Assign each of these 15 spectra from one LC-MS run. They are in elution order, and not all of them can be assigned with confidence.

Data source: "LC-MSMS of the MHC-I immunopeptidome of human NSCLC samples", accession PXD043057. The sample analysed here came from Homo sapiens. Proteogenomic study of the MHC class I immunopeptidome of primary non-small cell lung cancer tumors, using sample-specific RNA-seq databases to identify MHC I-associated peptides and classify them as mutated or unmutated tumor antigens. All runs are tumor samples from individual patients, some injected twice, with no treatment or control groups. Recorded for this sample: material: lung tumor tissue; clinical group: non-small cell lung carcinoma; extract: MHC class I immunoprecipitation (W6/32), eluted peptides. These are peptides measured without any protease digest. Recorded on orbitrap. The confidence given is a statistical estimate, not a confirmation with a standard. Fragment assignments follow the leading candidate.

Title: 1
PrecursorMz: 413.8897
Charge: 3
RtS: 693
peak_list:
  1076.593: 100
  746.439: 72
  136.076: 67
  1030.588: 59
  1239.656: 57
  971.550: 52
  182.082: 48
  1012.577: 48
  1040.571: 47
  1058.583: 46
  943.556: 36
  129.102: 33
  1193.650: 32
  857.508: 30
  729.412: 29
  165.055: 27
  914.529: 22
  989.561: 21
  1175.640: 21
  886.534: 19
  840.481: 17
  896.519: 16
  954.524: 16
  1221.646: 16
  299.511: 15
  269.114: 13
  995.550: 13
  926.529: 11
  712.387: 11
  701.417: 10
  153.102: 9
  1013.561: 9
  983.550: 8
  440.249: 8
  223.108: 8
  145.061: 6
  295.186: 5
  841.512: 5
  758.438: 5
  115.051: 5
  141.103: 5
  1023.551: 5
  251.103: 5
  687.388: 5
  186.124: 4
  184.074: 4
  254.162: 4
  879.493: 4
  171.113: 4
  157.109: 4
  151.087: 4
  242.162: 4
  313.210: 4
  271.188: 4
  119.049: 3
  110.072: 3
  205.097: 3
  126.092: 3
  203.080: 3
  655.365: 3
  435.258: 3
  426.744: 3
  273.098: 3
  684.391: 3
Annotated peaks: 182.082 y1, 269.114 y2, 313.210 b2, 157.109 b2++, 729.412 b7, 857.508 b8, 914.529 b9, 971.550 b10, 1058.583 b11, 251.103 y2-H2O, 655.365 b6-NH3, 712.387 b7-NH3, 840.481 b8-NH3, 896.519 b9-H2O, 954.524 b10-NH3, 1040.571 b11-H2O, 701.417 a7, 886.534 a9, 943.556 a10, 1030.588 a11, 1239.656 precursor, 136.076 immonium Y
Best candidate: RRKSSGGKGGSY (prob. 99%)
Modifications: none
Chemical formula: C50H86N20O17
Calculated monoisotopic mass: 1238.6480 Da
Protein's organism: Homo sapiens

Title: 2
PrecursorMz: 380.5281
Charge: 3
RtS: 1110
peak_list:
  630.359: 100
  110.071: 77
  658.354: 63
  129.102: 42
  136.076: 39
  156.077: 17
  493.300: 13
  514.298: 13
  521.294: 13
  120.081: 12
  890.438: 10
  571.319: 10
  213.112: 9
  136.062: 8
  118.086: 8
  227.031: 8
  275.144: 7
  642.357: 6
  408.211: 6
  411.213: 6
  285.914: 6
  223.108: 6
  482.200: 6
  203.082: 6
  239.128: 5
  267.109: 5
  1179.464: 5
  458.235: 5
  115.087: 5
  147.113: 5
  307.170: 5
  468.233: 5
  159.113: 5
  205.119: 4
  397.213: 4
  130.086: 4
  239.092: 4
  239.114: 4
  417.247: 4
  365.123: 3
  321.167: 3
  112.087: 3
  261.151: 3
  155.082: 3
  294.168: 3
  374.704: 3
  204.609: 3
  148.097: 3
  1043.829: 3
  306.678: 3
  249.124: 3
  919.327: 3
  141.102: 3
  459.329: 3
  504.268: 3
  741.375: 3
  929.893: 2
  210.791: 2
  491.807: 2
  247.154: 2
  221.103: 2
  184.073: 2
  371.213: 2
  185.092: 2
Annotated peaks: 118.086 y1, 205.119 y2, 294.168 b2, 408.211 b3, 204.609 b3++, 521.294 b4, 261.151 b4++, 658.354 b5, 411.213 b6++, 468.233 b7++, 504.268 b4-NH3, 321.167 b5-NH3++, 493.300 a4, 630.359 a5, 110.071 immonium H, 112.087 immonium R-NH3, 136.076 immonium Y
Best candidate: HRNIHYNSV (prob. 99%)
Modifications: none
Chemical formula: C49H74N18O14
Calculated monoisotopic mass: 1138.5632 Da
Protein's organism: Homo sapiens

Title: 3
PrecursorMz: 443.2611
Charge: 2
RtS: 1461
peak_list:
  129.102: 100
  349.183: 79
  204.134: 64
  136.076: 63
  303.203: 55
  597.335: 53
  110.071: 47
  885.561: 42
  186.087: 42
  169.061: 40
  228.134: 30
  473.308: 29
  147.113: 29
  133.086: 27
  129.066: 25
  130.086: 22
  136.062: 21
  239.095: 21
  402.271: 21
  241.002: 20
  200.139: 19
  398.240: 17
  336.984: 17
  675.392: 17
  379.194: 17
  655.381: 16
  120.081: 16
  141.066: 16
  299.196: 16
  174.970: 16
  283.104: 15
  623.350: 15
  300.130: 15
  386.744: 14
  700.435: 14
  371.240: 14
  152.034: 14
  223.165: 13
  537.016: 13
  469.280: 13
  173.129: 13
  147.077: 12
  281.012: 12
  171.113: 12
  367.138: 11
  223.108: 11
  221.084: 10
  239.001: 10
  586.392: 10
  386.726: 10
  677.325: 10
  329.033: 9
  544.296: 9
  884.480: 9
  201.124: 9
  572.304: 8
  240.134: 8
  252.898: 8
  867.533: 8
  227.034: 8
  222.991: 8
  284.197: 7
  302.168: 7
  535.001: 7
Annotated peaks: 147.113 y1, 204.134 y2, 303.203 y3, 402.271 y4, 473.308 y5, 586.392 y6, 700.435 y7, 186.087 b2, 300.130 b3, 129.102 y1-H2O, 130.086 y1-NH3, 169.061 b2-NH3, 283.104 b3-NH3, 284.197 int. IAV, 398.240 int. NIAV
Best candidate: GQNIAVVGK (prob. 99%)
Modifications: none
Chemical formula: C38H68N12O12
Calculated monoisotopic mass: 884.5080 Da
Protein's organism: Homo sapiens

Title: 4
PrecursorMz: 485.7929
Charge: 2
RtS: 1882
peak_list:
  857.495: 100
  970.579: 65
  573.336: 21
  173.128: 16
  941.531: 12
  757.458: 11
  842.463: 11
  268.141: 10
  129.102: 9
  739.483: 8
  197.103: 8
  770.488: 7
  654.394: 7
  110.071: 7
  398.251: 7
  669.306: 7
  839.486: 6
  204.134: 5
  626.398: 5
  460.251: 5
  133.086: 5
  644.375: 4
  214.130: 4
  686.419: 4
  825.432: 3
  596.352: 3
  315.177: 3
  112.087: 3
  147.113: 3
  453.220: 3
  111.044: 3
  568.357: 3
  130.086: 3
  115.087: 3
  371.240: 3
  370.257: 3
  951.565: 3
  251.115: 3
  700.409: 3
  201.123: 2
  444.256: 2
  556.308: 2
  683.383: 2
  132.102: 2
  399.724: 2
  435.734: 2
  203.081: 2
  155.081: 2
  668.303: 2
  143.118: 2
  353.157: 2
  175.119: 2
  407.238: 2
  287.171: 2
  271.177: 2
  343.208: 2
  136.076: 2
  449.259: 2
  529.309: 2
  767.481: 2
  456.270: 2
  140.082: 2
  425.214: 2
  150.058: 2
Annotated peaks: 132.102 y1, 573.336 y5, 287.171 y5++, 686.419 y6, 757.458 y7, 214.130 b2, 398.251 b4, 596.352 b6, 683.383 b7, 839.486 b8, 271.177 y2-NH3, 556.308 y5-NH3, 197.103 b2-NH3, 268.141 b3-NH3, 370.257 a4, 568.357 a6, 970.579 precursor, 112.087 immonium R-NH3
Best candidate: GRALPTSRL (prob. 99%)
Modifications: none
Chemical formula: C41H75N15O12
Calculated monoisotopic mass: 969.5720 Da
Protein's organism: Homo sapiens

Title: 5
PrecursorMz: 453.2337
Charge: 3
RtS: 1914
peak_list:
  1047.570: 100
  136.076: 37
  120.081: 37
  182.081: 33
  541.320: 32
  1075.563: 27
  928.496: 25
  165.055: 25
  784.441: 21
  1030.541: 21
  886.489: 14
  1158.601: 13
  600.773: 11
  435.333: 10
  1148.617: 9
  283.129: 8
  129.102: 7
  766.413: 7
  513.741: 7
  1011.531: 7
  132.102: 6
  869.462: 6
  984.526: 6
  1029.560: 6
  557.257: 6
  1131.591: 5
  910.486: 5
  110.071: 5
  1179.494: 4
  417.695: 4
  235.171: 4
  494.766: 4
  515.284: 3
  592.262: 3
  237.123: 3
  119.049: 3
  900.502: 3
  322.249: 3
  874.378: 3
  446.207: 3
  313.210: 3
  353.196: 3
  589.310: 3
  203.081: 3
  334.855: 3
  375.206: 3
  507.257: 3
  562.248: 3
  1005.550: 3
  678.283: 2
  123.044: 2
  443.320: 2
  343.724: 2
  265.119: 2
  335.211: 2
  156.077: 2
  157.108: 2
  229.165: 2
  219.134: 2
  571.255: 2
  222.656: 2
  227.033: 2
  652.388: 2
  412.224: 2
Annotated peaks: 182.081 y1, 283.129 y2, 313.210 b2, 157.108 b2++, 541.320 b4, 335.211 b5++, 784.441 b6, 928.496 b8, 1075.563 b9, 265.119 y2-H2O, 652.388 b5-NH3, 910.486 b8-H2O, 1158.601 b10-H2O, 900.502 a8, 1047.570 a9, 120.081 immonium F, 136.076 immonium Y
Best candidate: RRLDKDSGFTY (prob. 99%)
Modifications: none
Chemical formula: C59H92N18O19
Calculated monoisotopic mass: 1356.6786 Da
Protein's organism: Homo sapiens

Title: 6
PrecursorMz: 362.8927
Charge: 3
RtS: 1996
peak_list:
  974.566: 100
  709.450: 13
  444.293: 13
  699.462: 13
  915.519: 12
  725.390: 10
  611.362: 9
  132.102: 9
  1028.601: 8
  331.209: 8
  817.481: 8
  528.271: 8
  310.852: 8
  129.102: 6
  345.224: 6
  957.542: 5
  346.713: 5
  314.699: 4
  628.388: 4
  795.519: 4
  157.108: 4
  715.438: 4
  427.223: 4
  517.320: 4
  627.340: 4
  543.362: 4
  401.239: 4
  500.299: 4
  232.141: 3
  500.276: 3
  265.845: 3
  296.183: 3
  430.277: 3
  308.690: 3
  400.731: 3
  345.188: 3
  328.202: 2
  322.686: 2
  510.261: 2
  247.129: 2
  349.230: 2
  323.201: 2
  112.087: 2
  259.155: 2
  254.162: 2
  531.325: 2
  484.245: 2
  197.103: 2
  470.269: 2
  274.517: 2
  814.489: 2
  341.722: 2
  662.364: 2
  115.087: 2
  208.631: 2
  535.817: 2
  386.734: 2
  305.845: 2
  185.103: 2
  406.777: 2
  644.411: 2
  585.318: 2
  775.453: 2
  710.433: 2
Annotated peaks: 132.102 y1, 247.129 y2, 500.299 b4, 628.388 b5, 314.699 b5++, 611.362 b5-NH3, 709.450 b6-H2O, 710.433 b6-NH3, 112.087 immonium R-NH3
Best candidate: KRNTKVIDL (prob. 90%)
Modifications: none
Chemical formula: C47H87N15O14
Calculated monoisotopic mass: 1085.6557 Da
Protein's organism: Homo sapiens

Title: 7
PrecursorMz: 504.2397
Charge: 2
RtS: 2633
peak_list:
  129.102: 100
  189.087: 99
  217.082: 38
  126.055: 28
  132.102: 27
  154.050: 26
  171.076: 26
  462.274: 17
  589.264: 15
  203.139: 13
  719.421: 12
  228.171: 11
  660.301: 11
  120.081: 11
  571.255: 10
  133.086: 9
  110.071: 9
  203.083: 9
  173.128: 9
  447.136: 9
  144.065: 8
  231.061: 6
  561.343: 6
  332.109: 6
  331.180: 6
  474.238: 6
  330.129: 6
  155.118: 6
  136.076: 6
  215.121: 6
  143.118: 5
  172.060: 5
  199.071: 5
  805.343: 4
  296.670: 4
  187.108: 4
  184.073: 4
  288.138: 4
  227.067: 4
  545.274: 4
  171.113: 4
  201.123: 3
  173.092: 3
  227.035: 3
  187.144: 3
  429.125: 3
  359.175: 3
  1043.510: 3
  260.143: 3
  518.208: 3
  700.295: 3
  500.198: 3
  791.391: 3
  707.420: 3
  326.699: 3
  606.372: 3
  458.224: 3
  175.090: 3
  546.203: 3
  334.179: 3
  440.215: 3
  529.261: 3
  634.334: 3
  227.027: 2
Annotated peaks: 132.102 y1, 203.139 y2, 334.179 y3, 462.274 y4, 561.343 y5, 791.391 y7, 217.082 b2, 332.109 b3, 447.136 b4, 546.203 b5, 805.343 b7, 199.071 b2-H2O, 429.125 b4-H2O, 189.087 a2, 518.208 a5, 330.129 int. DDV, 331.180 int. KMA, 458.224 int. DDVK, 474.238 int. DVKM
Best candidate: SEDDVKMAL (prob. 99%)
Modifications: none
Chemical formula: C41H70N10O17S
Calculated monoisotopic mass: 1006.4641 Da
Protein's organism: Homo sapiens

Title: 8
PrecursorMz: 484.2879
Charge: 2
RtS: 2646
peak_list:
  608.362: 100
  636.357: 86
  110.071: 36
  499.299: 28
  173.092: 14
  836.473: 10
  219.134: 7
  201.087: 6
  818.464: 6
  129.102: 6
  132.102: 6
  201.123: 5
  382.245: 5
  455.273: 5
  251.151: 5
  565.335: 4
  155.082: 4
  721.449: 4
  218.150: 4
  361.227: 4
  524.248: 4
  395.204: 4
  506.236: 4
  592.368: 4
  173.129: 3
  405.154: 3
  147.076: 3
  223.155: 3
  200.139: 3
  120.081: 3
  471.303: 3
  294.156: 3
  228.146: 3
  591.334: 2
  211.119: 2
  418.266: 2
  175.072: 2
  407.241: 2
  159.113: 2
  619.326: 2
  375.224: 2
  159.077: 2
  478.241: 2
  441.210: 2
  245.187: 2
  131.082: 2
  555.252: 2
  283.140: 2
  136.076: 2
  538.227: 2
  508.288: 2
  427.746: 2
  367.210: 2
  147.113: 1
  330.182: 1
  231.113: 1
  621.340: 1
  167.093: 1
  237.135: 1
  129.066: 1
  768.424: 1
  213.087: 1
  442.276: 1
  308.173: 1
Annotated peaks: 132.102 y1, 219.134 y2, 228.146 b2, 442.276 b4, 499.299 b5, 636.357 b6, 375.224 b7++, 836.473 b8, 201.123 y2-H2O, 508.288 y5-H2O, 211.119 b2-NH3, 619.326 b6-NH3, 818.464 b8-H2O, 471.303 a5, 608.362 a6, 131.082 int. TG-CO, 159.077 int. TG, 223.155 int. HL-CO, 251.151 int. HL, 308.173 int. GHL, 395.204 int. GHLS, 110.071 immonium H
Best candidate: ARLTGHLSL (prob. 99%)
Modifications: none
Chemical formula: C42H74N14O12
Calculated monoisotopic mass: 966.5611 Da
Protein's organism: Homo sapiens

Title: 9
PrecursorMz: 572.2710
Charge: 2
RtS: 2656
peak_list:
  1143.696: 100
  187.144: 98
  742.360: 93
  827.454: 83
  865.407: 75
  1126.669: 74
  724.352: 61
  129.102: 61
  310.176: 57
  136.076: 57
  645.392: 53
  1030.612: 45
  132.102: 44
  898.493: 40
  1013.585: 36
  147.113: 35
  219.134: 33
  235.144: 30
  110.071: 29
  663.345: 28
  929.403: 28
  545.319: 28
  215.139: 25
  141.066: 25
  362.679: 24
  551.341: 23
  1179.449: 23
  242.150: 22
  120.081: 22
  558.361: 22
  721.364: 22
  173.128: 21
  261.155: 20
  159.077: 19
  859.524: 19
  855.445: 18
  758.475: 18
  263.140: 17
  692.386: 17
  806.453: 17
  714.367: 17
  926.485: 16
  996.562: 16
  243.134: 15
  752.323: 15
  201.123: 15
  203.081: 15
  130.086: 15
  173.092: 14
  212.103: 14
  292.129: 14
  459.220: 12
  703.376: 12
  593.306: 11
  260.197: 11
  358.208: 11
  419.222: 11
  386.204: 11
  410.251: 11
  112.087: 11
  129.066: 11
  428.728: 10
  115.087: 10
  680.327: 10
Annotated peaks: 132.102 y1, 929.403 y7, 215.139 b2, 663.345 y5-CH4SO, 865.407 y7-CH4SO, 187.144 a2, 112.087 immonium R-NH3, 136.076 immonium Y
Best candidate: TLSDM[+15.9949]EYRL (prob. 75%); or other (prob. 25%)

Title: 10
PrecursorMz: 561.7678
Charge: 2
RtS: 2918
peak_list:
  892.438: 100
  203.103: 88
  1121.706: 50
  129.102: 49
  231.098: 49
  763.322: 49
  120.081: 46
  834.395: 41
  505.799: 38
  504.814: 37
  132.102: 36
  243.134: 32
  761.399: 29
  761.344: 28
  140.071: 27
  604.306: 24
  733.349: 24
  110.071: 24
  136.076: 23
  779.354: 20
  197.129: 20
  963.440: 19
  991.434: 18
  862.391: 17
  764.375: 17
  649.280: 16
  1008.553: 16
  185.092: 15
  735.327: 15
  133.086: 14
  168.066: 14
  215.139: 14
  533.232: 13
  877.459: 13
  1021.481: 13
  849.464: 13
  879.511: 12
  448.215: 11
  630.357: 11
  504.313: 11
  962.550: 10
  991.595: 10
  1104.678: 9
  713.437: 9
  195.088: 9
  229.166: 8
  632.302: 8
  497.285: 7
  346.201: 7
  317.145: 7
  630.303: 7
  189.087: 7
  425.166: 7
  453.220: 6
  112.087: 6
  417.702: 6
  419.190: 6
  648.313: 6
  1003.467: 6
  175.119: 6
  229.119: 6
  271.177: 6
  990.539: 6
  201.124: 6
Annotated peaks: 132.102 y1, 630.357 y5, 761.399 y6, 892.438 y7, 1021.481 y8, 231.098 b2, 649.280 b5, 763.322 b6, 862.391 b7, 991.434 b8, 243.134 y2-H2O, 1003.467 y8-H2O, 203.103 a2, 735.327 a6, 834.395 a7, 963.440 a8, 419.190 int. MMR, 533.232 int. MMRN, 112.087 immonium R-NH3
Best candidate: TEMMRNVEL (prob. 99%)
Modifications: none
Chemical formula: C45H79N13O16S2
Calculated monoisotopic mass: 1121.5209 Da
Protein's organism: Homo sapiens

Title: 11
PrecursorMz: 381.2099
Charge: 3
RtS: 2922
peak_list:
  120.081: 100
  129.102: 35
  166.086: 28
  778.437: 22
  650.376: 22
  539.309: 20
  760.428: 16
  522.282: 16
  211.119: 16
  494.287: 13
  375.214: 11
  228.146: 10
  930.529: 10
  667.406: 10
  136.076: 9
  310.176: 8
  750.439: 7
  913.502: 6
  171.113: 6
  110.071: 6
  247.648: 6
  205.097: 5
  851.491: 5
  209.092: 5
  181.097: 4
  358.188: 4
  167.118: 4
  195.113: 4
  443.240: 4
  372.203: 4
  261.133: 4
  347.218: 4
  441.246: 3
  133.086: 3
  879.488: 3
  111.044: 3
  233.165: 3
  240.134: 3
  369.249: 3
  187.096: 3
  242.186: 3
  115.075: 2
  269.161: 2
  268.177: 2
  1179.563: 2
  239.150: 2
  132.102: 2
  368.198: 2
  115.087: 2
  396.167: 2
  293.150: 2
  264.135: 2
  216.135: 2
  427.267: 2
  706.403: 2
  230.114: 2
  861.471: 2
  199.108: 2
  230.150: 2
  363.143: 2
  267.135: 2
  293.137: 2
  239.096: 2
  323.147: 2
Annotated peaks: 166.086 y1, 267.135 y2, 228.146 b2, 375.214 b3, 522.282 b4, 650.376 b5, 778.437 b6, 211.119 b2-NH3, 358.188 b3-NH3, 760.428 b6-H2O, 347.218 a3, 494.287 a4, 750.439 a6, 171.113 int. PT-CO, 181.097 int. PT-H2O, 199.108 int. PT, 120.081 immonium F
Best candidate: ARFFKQPTF (prob. 99%)
Modifications: none
Chemical formula: C56H80N14O12
Calculated monoisotopic mass: 1140.6080 Da

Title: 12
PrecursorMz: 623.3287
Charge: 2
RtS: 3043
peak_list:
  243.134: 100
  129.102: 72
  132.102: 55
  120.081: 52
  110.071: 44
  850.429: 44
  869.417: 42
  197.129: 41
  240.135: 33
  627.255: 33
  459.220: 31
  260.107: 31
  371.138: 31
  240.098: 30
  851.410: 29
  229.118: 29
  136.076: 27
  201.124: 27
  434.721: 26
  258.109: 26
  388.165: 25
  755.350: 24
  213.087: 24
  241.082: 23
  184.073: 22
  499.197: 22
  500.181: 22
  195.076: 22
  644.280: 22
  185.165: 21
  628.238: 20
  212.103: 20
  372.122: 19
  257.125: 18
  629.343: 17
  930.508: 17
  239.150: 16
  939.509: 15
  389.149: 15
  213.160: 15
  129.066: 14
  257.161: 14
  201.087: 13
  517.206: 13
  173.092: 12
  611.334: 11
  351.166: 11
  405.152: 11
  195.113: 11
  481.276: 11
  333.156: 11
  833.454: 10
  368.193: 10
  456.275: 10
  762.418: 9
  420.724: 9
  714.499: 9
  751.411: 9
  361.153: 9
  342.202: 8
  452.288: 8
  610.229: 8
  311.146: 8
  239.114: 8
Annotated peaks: 132.102 y1, 258.109 b2, 389.149 b3, 517.206 b4, 243.134 y2-H2O, 342.202 y3-H2O, 240.098 b2-H2O, 241.082 b2-NH3, 371.138 b3-H2O, 372.122 b3-NH3, 499.197 b4-H2O, 500.181 b4-NH3, 627.255 b5-H2O, 628.238 b5-NH3, 755.350 b6-H2O, 869.417 b7-NH3, 434.721 b7-H2O++, 361.153 a3, 388.165 int. MQQ
Best candidate: QEMQQKLVEL (prob. 90%)
Modifications: none
Chemical formula: C53H92N14O18S
Calculated monoisotopic mass: 1244.6435 Da
Protein's organism: Homo sapiens

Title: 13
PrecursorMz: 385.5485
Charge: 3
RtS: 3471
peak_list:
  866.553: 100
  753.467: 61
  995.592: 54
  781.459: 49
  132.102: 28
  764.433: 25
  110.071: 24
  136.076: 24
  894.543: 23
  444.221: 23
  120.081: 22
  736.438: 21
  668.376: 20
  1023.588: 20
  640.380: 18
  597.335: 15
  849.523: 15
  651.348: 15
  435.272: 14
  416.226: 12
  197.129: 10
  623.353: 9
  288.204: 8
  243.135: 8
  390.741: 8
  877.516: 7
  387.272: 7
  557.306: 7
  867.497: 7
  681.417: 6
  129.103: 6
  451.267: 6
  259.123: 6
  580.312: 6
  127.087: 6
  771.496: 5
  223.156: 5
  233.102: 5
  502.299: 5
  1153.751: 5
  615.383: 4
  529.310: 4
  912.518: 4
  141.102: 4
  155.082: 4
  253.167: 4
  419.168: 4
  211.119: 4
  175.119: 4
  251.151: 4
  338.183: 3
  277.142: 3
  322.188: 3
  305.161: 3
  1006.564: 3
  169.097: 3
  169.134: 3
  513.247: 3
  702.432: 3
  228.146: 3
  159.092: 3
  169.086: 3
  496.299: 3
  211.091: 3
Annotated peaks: 322.188 y2, 435.272 y3, 228.146 b2, 444.221 b4, 557.306 b5, 305.161 y2-NH3, 211.119 b2-NH3, 416.226 a4, 529.310 a5, 120.081 immonium F, 136.076 immonium Y
Best candidate: ARSELYLRF (prob. 90%)
Modifications: none
Chemical formula: C53H83N15O14
Calculated monoisotopic mass: 1153.6244 Da
Protein's organism: Homo sapiens

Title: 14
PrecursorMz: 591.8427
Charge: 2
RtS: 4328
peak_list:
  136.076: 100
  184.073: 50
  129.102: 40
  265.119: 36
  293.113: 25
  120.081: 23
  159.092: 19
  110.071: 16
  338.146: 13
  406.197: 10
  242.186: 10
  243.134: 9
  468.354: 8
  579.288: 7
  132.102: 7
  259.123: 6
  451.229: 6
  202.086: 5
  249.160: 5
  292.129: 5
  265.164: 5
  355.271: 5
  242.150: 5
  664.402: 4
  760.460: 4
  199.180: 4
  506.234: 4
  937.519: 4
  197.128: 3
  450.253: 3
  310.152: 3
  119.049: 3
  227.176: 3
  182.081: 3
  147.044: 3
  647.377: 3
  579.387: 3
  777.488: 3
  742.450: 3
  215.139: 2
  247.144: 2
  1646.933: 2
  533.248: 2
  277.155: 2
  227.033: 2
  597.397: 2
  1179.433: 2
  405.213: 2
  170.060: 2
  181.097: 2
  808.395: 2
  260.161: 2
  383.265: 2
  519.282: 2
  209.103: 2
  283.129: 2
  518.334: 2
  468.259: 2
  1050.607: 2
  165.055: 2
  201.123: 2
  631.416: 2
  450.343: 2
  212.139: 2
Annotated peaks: 132.102 y1, 260.161 y2, 664.402 y5, 777.488 y6, 293.113 b2, 406.197 b3, 519.282 b4, 647.377 b5, 760.460 b6, 242.150 y2-H2O, 243.134 y2-NH3, 405.213 y3-H2O, 742.450 b6-H2O, 265.119 a2, 355.271 int. ILK, 468.354 int. ILKI, 518.334 int. LKIY, 136.076 immonium Y
Best candidate: YEILKIYQL (prob. 99%)
Modifications: none
Chemical formula: C58H91N11O15
Calculated monoisotopic mass: 1181.6696 Da
Protein's organism: Homo sapiens

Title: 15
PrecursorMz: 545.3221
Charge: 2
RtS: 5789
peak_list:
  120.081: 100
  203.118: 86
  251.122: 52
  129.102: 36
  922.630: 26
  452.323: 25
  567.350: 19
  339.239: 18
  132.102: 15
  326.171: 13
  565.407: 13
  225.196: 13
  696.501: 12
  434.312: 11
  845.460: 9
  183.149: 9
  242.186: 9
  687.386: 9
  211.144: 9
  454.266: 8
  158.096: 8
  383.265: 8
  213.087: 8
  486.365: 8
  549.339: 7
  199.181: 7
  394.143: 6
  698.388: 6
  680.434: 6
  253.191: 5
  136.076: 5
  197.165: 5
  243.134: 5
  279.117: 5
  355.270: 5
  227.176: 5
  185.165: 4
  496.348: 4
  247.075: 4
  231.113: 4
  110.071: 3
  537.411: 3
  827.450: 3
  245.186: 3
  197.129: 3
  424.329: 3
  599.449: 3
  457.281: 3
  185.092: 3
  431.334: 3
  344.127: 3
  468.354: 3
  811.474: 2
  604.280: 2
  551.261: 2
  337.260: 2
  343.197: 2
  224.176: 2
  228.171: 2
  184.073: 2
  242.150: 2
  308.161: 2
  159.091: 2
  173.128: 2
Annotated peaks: 132.102 y1, 245.186 y2, 486.365 y4, 599.449 y5, 696.501 y6, 279.117 b2, 394.143 b3, 604.280 b5, 845.460 b7, 227.176 y2-H2O, 468.354 y4-H2O, 827.450 b7-H2O, 251.122 a2, 326.171 int. DPL, 339.239 int. PLK, 344.127 int. MDP, 355.270 int. LKL, 452.323 int. PLKL, 454.266 int. DPLK, 565.407 int. PLKLL, 120.081 immonium F
Best candidate: FMDPLKLLL (prob. 99%)
Modifications: none
Chemical formula: C53H88N10O12S
Calculated monoisotopic mass: 1088.6304 Da
Protein's organism: Homo sapiens